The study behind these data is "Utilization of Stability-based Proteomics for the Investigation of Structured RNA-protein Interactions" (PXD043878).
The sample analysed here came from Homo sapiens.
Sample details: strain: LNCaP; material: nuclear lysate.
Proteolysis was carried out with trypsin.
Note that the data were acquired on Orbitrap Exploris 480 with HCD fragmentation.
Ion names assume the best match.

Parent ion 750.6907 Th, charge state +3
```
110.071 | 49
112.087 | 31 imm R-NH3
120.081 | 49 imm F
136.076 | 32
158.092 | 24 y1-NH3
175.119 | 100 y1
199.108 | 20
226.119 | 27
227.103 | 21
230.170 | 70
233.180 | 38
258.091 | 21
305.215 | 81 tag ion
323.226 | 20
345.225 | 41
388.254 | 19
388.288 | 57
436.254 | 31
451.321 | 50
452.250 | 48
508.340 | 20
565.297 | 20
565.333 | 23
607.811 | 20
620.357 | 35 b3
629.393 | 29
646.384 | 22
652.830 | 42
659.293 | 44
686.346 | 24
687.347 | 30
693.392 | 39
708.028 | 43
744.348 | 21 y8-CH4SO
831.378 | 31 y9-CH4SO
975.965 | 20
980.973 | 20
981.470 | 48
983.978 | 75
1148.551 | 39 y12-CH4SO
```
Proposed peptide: [TMTpro]-SIDM[Oxidation]DRGFLSGPM[Oxidation]GSGMR
Certainty: 35%
Other candidates: [TMTpro]-SIDMDRGFLSGPM[Oxidation]GSGM[Oxidation]R [15%]; [TMTpro]-SIDM[Oxidation]DRGFLSGPMGSGM[Oxidation]R [10%]
Observed mass: 2249.050 Da